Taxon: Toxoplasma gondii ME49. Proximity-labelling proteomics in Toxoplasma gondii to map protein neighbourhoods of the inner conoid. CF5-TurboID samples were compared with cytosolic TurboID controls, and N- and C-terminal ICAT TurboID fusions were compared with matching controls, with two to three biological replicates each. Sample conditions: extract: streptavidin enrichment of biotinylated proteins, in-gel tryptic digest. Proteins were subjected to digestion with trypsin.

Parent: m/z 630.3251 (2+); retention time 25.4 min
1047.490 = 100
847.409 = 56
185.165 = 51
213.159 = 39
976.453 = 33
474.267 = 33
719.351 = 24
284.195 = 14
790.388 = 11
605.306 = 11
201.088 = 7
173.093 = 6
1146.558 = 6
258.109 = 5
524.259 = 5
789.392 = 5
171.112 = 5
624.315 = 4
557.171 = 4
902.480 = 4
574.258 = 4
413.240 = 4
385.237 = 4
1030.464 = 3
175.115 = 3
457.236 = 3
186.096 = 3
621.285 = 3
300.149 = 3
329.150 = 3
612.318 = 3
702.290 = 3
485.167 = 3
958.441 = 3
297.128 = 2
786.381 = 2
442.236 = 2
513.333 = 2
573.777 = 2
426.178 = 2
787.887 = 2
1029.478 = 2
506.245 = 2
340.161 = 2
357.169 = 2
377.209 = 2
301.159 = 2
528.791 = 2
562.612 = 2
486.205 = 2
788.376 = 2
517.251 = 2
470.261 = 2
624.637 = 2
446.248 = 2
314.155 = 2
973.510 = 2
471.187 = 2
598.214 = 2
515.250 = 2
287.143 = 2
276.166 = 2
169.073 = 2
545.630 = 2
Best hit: IVAEGANMPTTR
Estimated confidence: 99%
Modifications: none
Chemical formula: C52H90N16O18S
Theoretical neutral mass: 1258.6340 Da
Explained intensity: 81%
Protein match: glutamate dehydrogenase (NADP(+)) (TGME49_293180, A0A125YZM4)
Location: 471-482
Taxon: Toxoplasma gondii
Precursor neutral mass: 1258.636 Da
Annotation:
1047.490 = 100 "y(10)"
847.409 = 56 "y(8)"
185.165 = 51 "a(2)"
213.159 = 39 "b(2)"
976.453 = 33 "y(9)"
474.267 = 33 "y(4)"
719.351 = 24 "y(6)"
284.195 = 14 "b(3)"
790.388 = 11 "y(7)"
605.306 = 11 "y(5)"
201.088 = 7 "int. AE"
173.093 = 6 "int. AE-CO"
1146.558 = 6 "y(11)"
258.109 = 5 "int. AEG"
524.259 = 5 "unassigned"
789.392 = 5 "unassigned"
171.112 = 5 "int. VA"
624.315 = 4 "unassigned"
557.171 = 4 "unassigned"
902.480 = 4 "unassigned"
574.258 = 4 "unassigned"
413.240 = 4 "b(4)"
385.237 = 4 "unassigned"
1030.464 = 3 "y(10)-NH3"
175.115 = 3 "unassigned"
457.236 = 3 "y(4)-NH3"
186.096 = 3 "unassigned"
621.285 = 3 "unassigned"
300.149 = 3 "unassigned"
329.150 = 3 "unassigned"
612.318 = 3 "unassigned"
702.290 = 3 "unassigned"
485.167 = 3 "unassigned"
958.441 = 3 "y(9)-H2O"
297.128 = 2 "unassigned"
786.381 = 2 "b(8)"
442.236 = 2 "unassigned"
513.333 = 2 "unassigned"
573.777 = 2 "y(11)++"
426.178 = 2 "unassigned"
787.887 = 2 "unassigned"
1029.478 = 2 "y(10)-H2O"
506.245 = 2 "unassigned"
340.161 = 2 "unassigned"
357.169 = 2 "unassigned"
377.209 = 2 "unassigned"
301.159 = 2 "unassigned"
528.791 = 2 "unassigned"
562.612 = 2 "unassigned"
486.205 = 2 "unassigned"
788.376 = 2 "unassigned"
517.251 = 2 "unassigned"
470.261 = 2 "b(5)"
624.637 = 2 "unassigned"
446.248 = 2 "unassigned"
314.155 = 2 "unassigned"
973.510 = 2 "unassigned"
471.187 = 2 "unassigned"
598.214 = 2 "unassigned"
515.250 = 2 "unassigned"
287.143 = 2 "unassigned"
276.166 = 2 "y(2)"
169.073 = 2 "unassigned"
545.630 = 2 "unassigned"